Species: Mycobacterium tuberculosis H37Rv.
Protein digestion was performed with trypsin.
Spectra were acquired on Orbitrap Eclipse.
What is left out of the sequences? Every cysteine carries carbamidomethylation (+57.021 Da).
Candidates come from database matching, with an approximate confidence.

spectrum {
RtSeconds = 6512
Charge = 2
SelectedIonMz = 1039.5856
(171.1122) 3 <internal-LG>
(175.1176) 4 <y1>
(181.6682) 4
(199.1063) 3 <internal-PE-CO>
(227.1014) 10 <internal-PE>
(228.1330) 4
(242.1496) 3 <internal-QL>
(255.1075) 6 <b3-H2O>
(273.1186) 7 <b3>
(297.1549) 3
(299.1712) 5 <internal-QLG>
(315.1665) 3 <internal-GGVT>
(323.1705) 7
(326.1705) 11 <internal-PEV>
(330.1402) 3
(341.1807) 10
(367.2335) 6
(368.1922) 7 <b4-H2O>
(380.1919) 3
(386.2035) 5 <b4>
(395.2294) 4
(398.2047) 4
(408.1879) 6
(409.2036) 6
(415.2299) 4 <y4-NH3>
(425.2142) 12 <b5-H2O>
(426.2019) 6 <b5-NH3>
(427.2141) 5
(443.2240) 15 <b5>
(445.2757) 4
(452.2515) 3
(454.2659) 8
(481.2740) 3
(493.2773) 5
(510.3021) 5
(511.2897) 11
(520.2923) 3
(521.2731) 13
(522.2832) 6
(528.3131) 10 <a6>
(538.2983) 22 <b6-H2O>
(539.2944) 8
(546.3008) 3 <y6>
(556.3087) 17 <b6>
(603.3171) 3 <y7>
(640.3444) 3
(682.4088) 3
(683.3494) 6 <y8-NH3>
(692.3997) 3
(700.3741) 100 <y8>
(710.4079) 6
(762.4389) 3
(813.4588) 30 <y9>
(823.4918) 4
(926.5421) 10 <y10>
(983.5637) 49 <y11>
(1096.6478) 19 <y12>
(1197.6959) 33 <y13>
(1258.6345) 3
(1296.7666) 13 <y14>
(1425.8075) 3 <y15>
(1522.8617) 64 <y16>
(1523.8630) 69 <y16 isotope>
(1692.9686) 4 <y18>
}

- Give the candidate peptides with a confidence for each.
  GSQLGLPEVTLGLLPGGGGVTR, 0.99

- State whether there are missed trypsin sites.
  No missed cleavages.